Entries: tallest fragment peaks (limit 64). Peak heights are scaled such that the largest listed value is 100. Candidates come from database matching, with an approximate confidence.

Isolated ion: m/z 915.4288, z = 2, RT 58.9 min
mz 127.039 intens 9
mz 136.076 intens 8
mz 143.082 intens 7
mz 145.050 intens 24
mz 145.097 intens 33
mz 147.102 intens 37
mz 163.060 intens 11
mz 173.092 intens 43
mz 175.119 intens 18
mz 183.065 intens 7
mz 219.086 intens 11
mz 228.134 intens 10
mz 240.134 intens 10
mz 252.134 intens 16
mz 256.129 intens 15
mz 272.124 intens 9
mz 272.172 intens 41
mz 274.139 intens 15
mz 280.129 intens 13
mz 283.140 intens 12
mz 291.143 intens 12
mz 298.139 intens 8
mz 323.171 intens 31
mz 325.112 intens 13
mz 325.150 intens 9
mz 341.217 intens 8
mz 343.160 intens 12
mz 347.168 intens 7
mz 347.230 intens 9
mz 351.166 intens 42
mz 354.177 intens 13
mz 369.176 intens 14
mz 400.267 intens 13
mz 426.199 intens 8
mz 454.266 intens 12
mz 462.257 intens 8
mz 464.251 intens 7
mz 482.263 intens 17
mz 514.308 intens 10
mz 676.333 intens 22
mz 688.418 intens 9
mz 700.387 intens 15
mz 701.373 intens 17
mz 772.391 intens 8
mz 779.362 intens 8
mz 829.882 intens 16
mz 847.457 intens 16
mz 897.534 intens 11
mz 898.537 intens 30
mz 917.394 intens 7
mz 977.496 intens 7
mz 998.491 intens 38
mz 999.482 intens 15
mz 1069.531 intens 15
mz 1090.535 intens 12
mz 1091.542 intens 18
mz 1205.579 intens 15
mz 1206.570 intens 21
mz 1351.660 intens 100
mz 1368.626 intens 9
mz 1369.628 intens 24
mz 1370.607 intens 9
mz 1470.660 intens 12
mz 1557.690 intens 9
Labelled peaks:
- imm Y, 136.08
- a2, 145.10
- b2, 173.09
- y1, 175.12
- b3-H2O, 256.13
- y2, 272.17
- b3, 274.14
- b4-H2O, 343.16
- y3, 400.27
- y4, 514.31
- y5, 700.39
- y6, 847.46
- y8, 1090.54
- y9, 1205.58
- y10, 1368.63
Matches: {"TATSTYDNEFWNKPR": "near certain, 99%"}
Mods: none
Molecular formula: C81H116N22O27
Calculated monoisotopic mass: 1828.8380 Da
Precursor mass error: +2.7 ppm
Explained intensity: 26%
Bond coverage: 11 of 14
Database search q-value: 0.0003
Protein match: Uncharacterized protein (CHLRE_12g545850v5, A8IY81)
Location: 101-115
Taxon: Chlamydomonas reinhardtii
Order not shown by the fragments: T1-A2, S4-T5, N8-E9

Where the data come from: Organism: Chlamydomonas reinhardtii. Protein cleavage by trypsin. Fragmentation: HCD; instrument: Q Exactive HF.